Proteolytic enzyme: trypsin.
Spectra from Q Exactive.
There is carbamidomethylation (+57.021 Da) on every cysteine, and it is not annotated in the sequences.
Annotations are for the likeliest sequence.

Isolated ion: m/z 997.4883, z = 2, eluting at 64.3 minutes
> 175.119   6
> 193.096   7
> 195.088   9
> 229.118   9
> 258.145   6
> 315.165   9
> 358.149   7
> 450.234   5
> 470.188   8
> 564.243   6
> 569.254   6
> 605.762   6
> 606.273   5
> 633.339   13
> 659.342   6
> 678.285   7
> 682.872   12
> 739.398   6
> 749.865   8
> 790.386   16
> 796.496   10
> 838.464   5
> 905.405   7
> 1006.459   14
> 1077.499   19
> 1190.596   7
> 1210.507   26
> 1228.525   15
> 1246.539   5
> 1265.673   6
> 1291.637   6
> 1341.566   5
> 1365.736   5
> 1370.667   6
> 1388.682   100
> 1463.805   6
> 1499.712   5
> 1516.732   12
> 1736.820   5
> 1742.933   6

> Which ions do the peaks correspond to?
y1: 175.119
b3: 258.145
b4: 315.165
y6: 659.342
y14-H2O(2+): 749.865
y7: 790.386
y8: 905.405
y9: 1006.459
y10: 1077.499
y12: 1291.637
y13-H2O: 1370.667
y13: 1388.682
y14-NH3: 1499.712
y14: 1516.732
y16: 1736.820

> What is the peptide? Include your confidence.
SAVGYQPTLATDMGGLQER
Confidence: very strong

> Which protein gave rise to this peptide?
ATP synthase subunit beta (PANT1444_LOCUS20575, A0A7S0I4T9), residues 294 to 312.